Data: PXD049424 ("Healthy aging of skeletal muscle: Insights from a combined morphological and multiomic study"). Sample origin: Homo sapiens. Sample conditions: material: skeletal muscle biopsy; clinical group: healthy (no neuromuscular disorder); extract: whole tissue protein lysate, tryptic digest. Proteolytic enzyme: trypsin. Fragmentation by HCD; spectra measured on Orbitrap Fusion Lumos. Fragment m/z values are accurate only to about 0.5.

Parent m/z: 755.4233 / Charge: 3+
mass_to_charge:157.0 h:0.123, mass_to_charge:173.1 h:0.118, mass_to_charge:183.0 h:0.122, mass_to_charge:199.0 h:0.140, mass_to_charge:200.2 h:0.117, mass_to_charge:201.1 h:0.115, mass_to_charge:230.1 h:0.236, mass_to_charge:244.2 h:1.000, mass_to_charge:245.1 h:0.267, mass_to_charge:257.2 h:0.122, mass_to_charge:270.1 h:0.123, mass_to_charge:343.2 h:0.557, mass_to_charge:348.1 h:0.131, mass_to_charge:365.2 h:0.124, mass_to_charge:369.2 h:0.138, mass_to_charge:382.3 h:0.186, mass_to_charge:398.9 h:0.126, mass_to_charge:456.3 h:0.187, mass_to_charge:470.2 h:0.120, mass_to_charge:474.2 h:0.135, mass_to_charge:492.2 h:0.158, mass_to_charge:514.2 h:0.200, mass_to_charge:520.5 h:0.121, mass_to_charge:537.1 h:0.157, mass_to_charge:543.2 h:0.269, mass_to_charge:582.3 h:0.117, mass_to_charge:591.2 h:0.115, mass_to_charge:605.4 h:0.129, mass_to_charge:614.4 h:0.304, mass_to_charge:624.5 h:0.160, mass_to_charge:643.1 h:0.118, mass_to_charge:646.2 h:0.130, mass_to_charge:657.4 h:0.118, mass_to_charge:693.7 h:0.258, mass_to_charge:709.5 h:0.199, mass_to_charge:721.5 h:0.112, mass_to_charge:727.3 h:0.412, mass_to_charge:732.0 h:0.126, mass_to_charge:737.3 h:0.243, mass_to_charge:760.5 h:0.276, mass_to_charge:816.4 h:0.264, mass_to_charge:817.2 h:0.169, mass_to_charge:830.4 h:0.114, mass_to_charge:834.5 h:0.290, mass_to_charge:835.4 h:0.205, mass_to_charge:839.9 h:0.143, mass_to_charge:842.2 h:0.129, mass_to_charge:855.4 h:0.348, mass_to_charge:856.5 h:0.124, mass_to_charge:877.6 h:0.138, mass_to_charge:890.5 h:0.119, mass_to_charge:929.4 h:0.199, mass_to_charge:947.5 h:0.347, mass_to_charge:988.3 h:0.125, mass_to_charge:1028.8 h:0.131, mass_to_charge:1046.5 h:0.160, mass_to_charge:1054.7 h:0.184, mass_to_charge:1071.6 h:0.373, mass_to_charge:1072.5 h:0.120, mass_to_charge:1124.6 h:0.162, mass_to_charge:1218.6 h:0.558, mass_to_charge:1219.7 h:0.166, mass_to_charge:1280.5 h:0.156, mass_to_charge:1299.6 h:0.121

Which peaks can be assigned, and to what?
ion	m/z
b2+	230.1
y2+	244.2
y3+ or b3+	343.2
y4+	456.3
y5+	543.2
y6+	614.4
b6-H2O+	646.2
y7+	727.3
b14-H2O++	760.5
b8-H2O+	816.4
b8-H2O+ isotope	817.2
y8+	855.4
y8+ isotope	856.5
b9-H2O+	929.4
b9+	947.5
b10+	1046.5
y10+	1071.6
y10+ isotope	1072.5
y11+	1218.6
y11+ isotope	1219.7

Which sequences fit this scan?
TQLSYALGIVFSEQIASIVPK
P(correct): 0.99

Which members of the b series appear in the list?
b2, b9 and b10.